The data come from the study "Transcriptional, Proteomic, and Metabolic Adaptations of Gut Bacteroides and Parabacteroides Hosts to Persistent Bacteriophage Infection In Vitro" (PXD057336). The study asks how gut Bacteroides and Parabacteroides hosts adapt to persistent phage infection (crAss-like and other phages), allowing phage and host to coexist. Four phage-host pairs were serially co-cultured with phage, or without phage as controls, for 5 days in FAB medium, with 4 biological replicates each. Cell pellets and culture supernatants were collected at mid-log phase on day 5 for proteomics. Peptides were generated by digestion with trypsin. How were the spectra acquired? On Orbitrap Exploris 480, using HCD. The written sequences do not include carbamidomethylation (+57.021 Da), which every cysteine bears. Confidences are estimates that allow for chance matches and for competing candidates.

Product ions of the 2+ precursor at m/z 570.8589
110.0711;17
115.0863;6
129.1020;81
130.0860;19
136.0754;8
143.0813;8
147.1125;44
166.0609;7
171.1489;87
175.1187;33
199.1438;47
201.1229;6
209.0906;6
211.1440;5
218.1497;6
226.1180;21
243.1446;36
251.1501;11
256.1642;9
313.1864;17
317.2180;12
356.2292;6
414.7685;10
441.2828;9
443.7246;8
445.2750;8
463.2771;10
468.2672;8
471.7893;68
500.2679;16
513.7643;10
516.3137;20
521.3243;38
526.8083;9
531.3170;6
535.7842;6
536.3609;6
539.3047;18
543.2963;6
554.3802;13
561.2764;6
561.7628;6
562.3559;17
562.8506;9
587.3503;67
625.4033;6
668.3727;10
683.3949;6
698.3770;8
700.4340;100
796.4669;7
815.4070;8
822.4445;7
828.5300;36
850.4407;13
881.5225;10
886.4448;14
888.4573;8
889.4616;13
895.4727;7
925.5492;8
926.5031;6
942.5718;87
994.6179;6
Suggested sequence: VVNKLAAQGIK
Assignment confidence: secure, 99%
Modified residues: none; Formula: C51H93N15O14; Mass error: +0.5 ppm; Share of listed intensity explained: 67%; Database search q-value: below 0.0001; Measured neutral mass: 1139.703 Da; Residues whose order the peaks leave open: none
Peak identities: 129.10 (y1-H2O) | 130.09 (y1-NH3) | 147.11 (y1) | 171.15 (a2) | 199.14 (b2) | 243.14 (internal NK) | 313.19 (b3) | 317.22 (y3) | 356.23 (internal NKL) | 414.77 (y8(2+)) | 441.28 (b4) | 445.28 (y4) | 463.28 (y9-NH3(2+)) | 471.79 (y9(2+)) | 516.31 (y5) | 521.32 (y10(2+)) | 587.35 (y6) | 625.40 (b6) | 700.43 (y7) | 828.53 (y8) | 881.52 (b9) | 925.55 (y9-NH3) | 942.57 (y9)
Probable co-eluting peptide: AALAM(ox)HAELAK [z=2] - 143.08 (b2) | 218.15 (y2) | 256.16 (b3) | 531.32 (y5) | 668.37 (y6) | 815.41 (y7) | 886.44 (y8)